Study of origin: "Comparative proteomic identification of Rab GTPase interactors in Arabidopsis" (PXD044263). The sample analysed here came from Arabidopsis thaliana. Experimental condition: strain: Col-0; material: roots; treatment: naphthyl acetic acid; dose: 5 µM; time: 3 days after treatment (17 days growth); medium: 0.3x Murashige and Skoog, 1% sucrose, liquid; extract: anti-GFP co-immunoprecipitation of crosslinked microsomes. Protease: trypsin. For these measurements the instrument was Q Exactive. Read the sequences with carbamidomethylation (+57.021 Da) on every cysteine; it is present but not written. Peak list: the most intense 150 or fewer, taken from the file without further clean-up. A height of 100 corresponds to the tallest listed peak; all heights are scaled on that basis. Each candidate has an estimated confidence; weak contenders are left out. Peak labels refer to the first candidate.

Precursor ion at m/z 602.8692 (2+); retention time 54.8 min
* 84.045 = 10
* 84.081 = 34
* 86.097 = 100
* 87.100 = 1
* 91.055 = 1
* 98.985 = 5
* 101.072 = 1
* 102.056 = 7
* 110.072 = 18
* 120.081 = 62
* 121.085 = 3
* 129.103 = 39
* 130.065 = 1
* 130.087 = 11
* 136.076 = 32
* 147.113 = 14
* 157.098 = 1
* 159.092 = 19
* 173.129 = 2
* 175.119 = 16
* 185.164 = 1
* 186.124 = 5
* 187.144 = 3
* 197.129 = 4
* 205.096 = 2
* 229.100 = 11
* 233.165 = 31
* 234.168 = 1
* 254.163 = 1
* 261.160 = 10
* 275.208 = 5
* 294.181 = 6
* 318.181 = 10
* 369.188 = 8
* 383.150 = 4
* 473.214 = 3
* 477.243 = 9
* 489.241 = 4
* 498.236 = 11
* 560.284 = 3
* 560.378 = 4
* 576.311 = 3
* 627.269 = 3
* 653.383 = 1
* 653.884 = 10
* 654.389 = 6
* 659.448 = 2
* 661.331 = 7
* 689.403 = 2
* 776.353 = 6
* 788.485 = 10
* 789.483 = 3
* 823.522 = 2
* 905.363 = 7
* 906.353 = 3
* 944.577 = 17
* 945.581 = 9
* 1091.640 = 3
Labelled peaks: Imm-E-H2O (84.045) | Imm-K-NH3 (84.081) | Imm-L/I (86.097) | Imm-L/I 13C (87.100) | Imm-E (102.056) | Imm-F (120.081) | Imm-F 13C (121.085) | y1-H2O+ (129.103) | y1-NH3+ (130.087) | y1+ (147.113) | int. GV (157.098) | int. FG (205.096) | a2+ (233.165) | a2+ 13C (234.168) | b2+ (261.160) | y2+ (275.208) | b3+ (318.181) | y5+ (560.378) | y6+ (659.448) | y7+ (788.485) | y7+ 13C (789.483) | y9+ (944.577) | y9+ 13C (945.581) | y10+ (1091.640)
Candidate peptides:
1. IFGVEVATLKK | 99%
PTMs: none; Molecular formula: C57H97N13O15; Share of listed intensity explained: 64%; Cleavages seen: 8 of 10; Neutral mass: 1203.724 Da; Stretches of unproven order: A7-L9